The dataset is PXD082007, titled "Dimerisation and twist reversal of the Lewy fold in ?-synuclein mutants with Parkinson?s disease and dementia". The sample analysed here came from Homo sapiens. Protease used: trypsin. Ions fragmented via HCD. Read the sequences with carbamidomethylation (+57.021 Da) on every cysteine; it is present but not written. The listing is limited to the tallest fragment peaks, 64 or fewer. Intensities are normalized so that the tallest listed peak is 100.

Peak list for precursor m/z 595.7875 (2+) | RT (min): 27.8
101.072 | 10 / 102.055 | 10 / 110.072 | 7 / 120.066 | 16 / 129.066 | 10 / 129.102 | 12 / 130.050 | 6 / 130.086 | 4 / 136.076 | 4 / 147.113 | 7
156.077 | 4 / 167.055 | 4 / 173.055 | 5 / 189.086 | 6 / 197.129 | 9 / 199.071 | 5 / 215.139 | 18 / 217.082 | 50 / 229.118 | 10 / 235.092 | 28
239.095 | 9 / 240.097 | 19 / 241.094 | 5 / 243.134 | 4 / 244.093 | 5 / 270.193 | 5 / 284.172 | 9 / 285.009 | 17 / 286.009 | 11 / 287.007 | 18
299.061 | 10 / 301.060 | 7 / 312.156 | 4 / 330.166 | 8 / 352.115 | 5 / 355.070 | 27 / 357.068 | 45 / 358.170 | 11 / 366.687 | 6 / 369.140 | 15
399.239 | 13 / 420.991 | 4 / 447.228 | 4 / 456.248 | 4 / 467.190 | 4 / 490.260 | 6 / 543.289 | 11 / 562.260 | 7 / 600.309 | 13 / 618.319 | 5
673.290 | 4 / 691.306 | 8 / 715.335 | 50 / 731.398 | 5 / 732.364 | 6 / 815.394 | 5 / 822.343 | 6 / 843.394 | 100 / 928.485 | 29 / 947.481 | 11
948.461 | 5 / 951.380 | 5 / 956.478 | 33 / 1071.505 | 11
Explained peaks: 120.066 is y1, 235.092 is y2, 270.193 is b2, 399.239 is b3, 543.289 is b5, 600.309 is b6, 715.335 is b7, 358.170 is b7(2+), 843.394 is b8, 956.478 is b9, 1071.505 is b10, 102.055 is y1-H2O, 217.082 is y2-H2O, 330.166 is y3-H2O, 815.394 is a8, 928.485 is a9, 173.055 is GD internal, 215.139 is IE-CO internal, 229.118 is ID internal, 243.134 is IE internal, 244.093 is DQ internal, 101.072 is immonium Q
Leading candidate: RIEGSGDQIDT
Reliability: 99%
Mods: none | Chemical formula: C47H79N15O21 | Calculated monoisotopic mass: 1189.5575 Da | Error: +2.5 ppm | Explained intensity: 54% | Backbone bonds with an ion: 8 of 10